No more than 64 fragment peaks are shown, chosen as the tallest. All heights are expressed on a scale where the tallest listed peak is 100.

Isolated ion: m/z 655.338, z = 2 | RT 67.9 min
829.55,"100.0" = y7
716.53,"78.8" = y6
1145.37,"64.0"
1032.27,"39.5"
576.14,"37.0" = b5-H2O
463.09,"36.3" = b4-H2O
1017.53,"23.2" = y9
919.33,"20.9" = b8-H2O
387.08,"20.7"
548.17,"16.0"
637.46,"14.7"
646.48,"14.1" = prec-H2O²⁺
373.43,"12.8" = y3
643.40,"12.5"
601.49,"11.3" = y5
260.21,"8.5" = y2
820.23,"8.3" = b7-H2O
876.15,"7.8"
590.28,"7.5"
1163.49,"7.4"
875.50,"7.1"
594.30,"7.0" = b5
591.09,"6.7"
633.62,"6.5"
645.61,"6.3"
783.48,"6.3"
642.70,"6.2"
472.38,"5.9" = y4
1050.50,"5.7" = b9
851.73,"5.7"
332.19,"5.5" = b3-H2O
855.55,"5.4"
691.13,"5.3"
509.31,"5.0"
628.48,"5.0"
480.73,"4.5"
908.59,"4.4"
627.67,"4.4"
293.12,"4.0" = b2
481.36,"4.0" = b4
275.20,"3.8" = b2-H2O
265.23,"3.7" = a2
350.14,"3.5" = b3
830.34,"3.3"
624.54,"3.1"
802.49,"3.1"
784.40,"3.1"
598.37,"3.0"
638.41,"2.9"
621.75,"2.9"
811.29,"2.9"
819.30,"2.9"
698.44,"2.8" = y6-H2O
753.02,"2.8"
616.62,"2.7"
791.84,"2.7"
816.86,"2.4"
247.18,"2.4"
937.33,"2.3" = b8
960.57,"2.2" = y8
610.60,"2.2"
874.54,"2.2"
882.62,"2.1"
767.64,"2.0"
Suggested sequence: EYGMIDEVLIK, 0.99
PTMs: none
Protein match: ATP-dependent Clp protease proteolytic subunit (clpP, Q8A129)
Position in protein: 209-219
Residues whose order the peaks leave open: E1-Y2, I10-K11

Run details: Derived from Bacteroides thetaiotaomicron. The sample: strain: 3731. Digestion enzyme: trypsin. The fragmentation method was CID, and the measurements were made on LTQ Orbitrap Classic. Fragment m/z values are accurate only to about 0.5.